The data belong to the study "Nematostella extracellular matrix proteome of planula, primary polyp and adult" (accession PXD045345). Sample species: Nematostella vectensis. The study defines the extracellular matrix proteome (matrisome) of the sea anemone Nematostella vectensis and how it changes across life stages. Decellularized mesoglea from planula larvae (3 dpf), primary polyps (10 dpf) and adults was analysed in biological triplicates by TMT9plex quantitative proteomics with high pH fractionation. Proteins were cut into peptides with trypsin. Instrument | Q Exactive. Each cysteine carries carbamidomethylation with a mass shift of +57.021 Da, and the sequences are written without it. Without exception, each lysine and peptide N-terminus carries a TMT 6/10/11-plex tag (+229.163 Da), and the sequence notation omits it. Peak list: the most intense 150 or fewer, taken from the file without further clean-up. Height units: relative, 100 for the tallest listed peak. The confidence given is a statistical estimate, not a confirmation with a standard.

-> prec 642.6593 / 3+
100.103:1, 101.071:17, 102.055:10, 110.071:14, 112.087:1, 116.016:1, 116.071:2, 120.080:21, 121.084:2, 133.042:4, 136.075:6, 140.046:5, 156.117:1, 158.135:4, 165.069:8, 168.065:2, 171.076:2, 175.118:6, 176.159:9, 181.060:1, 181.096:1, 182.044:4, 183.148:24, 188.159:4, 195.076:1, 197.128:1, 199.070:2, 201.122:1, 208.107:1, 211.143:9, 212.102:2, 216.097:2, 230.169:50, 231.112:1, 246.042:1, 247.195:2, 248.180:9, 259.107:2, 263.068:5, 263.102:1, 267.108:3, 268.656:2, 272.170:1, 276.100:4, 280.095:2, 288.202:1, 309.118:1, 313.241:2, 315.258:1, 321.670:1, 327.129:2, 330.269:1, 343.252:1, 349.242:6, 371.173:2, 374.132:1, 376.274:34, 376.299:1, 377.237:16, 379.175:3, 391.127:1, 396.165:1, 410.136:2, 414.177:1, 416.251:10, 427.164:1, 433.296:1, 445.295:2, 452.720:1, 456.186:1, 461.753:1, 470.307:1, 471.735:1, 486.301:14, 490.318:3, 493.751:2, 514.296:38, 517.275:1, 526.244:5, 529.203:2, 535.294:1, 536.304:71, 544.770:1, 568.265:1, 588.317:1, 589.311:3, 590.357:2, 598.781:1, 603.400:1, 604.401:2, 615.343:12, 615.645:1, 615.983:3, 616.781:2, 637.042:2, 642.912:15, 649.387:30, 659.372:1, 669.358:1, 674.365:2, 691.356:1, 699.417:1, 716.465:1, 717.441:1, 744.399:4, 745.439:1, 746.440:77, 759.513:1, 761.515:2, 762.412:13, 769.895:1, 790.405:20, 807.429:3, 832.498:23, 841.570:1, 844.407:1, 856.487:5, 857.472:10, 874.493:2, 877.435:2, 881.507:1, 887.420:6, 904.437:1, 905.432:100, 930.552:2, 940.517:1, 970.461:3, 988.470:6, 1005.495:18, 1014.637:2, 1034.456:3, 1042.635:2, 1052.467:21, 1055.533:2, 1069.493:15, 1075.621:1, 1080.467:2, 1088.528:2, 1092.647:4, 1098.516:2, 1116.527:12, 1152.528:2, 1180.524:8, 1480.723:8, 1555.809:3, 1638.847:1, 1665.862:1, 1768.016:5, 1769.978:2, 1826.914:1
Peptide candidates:
1. FHEFDM[Oxidation]QPLCK (99%)
Modified residues: oxidation on M6
Theoretical neutral mass: 1924.9581 Da
Error: -1.1 ppm
Intensity explained: 69%
Backbone bonds with an ion: 9 of 10
Protein: LIM domain-containing protein (NEMVEDRAFT_v1g160257, A7RLT9)
Location: 303-313
Species: Nematostella vectensis
Observed mass: 1924.956 Da
Stretches of unproven order: E3-F4
Assignments:
905.43	b5
746.44	y4
536.30	y2
230.17	cleaved tag
514.30	b2
376.27	y1
649.39	y3
183.15	internal-PL-28
1052.47	b6
120.08	imm F
790.41	b4
101.07	imm Q
377.24	b1
110.07	imm H
486.30	a2
762.41	a4
1116.53	b7-64
615.34	a3
102.06	imm E
857.47	y5-17
211.14	internal-PL
1180.52	b7
349.24	a1
887.42	b5-18
988.47	b6-64
263.07	internal-DM[Oxidation]
276.10	internal-M[Oxidation]Q
133.04	imm C(cam)
1034.46	b6-18
267.11	internal-HE
268.66	y2^2
1152.53	a7
410.14	internal-FDM[Oxidation]
121.08	imm F 13C
877.44	a5
529.20	internal-HEFD
874.49	y5
371.17	internal-PLC
391.13	internal-DM[Oxidation]Q
263.10	internal-FD
414.18	internal-HEF
396.17	internal-HEF-18